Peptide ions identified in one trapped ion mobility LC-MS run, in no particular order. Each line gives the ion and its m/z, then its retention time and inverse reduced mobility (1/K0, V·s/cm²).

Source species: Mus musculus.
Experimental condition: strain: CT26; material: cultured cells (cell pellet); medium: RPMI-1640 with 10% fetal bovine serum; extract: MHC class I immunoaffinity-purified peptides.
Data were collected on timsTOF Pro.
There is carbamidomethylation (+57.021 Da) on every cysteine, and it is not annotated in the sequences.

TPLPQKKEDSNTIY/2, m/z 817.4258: 12.8 min, 1/K0 1.095
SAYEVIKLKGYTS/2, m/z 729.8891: 17.7 min, 1/K0 1.054
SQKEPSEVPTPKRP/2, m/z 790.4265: 10.1 min, 1/K0 1.101
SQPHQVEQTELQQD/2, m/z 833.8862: 11.9 min, 1/K0 1.078
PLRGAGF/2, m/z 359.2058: 14.3 min, 1/K0 0.731
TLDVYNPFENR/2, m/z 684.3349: 22.9 min, 1/K0 1.008
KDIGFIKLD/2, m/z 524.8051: 19.7 min, 1/K0 0.891
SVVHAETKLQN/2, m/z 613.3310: 9.9 min, 1/K0 0.965
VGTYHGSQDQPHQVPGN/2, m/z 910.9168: 11.9 min, 1/K0 1.123
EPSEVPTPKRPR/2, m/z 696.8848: 9.2 min, 1/K0 0.976
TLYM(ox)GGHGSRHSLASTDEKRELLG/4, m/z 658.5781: 12.3 min, 1/K0 0.939
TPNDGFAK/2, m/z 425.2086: 8.4 min, 1/K0 0.782
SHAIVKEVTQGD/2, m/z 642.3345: 10.6 min, 1/K0 0.960
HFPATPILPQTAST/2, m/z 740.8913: 21.4 min, 1/K0 1.025
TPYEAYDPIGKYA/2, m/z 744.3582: 20.9 min, 1/K0 1.040
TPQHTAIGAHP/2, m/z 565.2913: 8.9 min, 1/K0 0.927
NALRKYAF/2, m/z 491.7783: 14.2 min, 1/K0 0.876
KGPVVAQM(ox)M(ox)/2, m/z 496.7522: 8.3 min, 1/K0 0.844
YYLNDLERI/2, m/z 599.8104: 22.6 min, 1/K0 0.947
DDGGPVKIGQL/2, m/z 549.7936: 20.3 min, 1/K0 0.872
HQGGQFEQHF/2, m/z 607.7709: 11.2 min, 1/K0 0.949
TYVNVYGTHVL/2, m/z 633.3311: 20.4 min, 1/K0 0.968
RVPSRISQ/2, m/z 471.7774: 11.8 min, 1/K0 0.838
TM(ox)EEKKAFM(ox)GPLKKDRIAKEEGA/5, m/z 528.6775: 10.1 min, 1/K0 0.861
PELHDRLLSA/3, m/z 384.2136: 17.1 min, 1/K0 0.753
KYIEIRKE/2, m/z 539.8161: 9.0 min, 1/K0 0.901
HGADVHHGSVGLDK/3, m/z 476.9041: 3.5 min, 1/K0 0.812
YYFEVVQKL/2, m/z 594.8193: 23.4 min, 1/K0 0.942
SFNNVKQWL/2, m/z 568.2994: 21.4 min, 1/K0 0.896
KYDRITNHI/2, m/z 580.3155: 10.1 min, 1/K0 0.926
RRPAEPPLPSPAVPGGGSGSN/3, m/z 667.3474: 15.9 min, 1/K0 0.855
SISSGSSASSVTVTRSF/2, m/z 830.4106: 16.6 min, 1/K0 1.082
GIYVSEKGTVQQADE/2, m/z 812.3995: 14.4 min, 1/K0 1.061
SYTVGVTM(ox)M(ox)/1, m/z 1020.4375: 15.7 min, 1/K0 1.170
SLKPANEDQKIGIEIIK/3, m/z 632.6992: 17.2 min, 1/K0 0.948
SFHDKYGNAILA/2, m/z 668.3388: 15.4 min, 1/K0 0.981
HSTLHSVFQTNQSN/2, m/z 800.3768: 12.4 min, 1/K0 1.103
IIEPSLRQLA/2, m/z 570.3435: 20.4 min, 1/K0 0.908
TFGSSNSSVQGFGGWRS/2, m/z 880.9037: 19.7 min, 1/K0 1.085
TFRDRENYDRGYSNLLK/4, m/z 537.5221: 14.1 min, 1/K0 0.861
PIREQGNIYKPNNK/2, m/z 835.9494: 11.3 min, 1/K0 1.127
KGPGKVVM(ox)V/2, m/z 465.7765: 8.5 min, 1/K0 0.819
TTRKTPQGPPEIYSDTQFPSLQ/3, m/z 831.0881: 20.8 min, 1/K0 0.967
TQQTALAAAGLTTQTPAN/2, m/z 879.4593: 20.3 min, 1/K0 1.154
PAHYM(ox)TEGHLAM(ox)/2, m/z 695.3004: 10.8 min, 1/K0 0.994
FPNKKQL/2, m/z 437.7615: 12.1 min, 1/K0 0.818
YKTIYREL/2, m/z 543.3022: 14.2 min, 1/K0 0.903
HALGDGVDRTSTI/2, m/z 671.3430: 13.1 min, 1/K0 0.986
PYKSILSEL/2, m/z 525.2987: 22.5 min, 1/K0 0.889
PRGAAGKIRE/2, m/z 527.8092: 9.1 min, 1/K0 0.887
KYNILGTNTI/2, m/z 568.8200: 19.9 min, 1/K0 0.924
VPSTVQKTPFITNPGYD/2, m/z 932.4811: 19.9 min, 1/K0 1.161
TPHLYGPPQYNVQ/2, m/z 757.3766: 17.5 min, 1/K0 1.055
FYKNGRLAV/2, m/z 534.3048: 12.6 min, 1/K0 0.918
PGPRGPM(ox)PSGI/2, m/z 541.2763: 15.4 min, 1/K0 0.859
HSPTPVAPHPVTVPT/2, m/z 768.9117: 14.7 min, 1/K0 1.074
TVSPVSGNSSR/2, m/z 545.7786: 7.4 min, 1/K0 0.852
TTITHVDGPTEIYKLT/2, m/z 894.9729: 19.9 min, 1/K0 1.150
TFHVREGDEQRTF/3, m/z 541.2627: 12.1 min, 1/K0 0.818
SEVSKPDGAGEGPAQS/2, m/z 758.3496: 10.2 min, 1/K0 1.013
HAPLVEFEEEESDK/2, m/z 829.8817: 17.0 min, 1/K0 1.066
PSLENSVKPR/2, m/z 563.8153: 15.6 min, 1/K0 0.962